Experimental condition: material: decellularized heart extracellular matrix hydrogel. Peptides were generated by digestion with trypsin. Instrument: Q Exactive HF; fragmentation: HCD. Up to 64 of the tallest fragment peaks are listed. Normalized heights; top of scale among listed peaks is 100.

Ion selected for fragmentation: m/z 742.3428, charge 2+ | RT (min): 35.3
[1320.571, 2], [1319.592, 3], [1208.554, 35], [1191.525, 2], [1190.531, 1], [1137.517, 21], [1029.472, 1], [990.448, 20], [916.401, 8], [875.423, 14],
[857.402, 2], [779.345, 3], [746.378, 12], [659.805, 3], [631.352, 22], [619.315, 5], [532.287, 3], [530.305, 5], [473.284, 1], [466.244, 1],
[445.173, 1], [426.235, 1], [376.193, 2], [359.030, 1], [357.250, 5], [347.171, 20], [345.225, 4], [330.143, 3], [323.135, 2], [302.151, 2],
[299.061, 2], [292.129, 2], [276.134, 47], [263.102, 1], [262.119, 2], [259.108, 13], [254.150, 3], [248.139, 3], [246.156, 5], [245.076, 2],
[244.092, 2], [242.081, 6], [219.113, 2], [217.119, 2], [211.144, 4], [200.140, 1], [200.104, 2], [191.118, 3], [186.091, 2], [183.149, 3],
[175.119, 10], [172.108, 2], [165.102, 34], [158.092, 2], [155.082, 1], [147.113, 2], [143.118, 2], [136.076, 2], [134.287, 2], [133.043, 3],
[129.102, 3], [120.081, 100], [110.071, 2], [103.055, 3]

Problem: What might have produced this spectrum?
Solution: FQAFDEDTGQVAR
Probability: 0.99

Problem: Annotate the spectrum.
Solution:
120.08  F immonium
158.09  y(1)-NH3
172.11  internal QA-CO
175.12  y(1)
191.12  internal AF-CO
200.10  internal QA
219.11  internal AF
245.08  internal DE
246.16  y(2)
248.14  a(2)
259.11  b(2)-NH3
263.10  internal FD
276.13  b(2)
330.14  b(3)-NH3
345.23  y(3)
347.17  b(3)
473.28  y(4)
530.31  y(5)
631.35  y(6)
659.81  y(12)-H2O++
746.38  y(7)
875.42  y(8)
990.45  y(9)
1137.52  y(10)
1191.53  y(11)-NH3
1208.55  y(11)
1319.59  y(12)-NH3
Further peaks fit a co-eluting peptide: SGFFNLQEDNHKGC[Carbamidomethyl]DEC[Carbamidomethyl]FC[Carbamidomethyl]SGVSNR, 4+, precursor 741.81. Ions: b(3) 292.13, y(3) 376.19, y(5) 532.29, y(6) 619.32, y(7) 779.35